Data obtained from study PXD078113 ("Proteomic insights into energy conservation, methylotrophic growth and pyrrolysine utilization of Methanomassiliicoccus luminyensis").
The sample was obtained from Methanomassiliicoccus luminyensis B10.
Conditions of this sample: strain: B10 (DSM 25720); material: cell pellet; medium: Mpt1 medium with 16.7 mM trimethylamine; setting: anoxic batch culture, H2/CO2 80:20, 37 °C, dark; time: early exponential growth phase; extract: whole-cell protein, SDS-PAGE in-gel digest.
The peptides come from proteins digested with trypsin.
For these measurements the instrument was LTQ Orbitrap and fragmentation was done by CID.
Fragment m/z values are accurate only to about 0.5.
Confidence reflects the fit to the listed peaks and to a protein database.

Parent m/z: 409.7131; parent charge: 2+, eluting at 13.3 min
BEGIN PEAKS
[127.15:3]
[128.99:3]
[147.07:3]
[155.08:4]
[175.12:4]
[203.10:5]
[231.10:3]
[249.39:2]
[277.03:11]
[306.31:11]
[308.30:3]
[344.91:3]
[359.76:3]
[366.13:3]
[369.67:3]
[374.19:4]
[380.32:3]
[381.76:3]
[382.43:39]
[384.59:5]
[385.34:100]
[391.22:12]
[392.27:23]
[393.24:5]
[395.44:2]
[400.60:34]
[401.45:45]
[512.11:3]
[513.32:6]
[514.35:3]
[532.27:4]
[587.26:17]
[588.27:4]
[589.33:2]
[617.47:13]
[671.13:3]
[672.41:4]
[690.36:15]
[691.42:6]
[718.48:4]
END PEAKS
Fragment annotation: -
Peptide: no peptide assigned
Neutral mass: 817.412 Da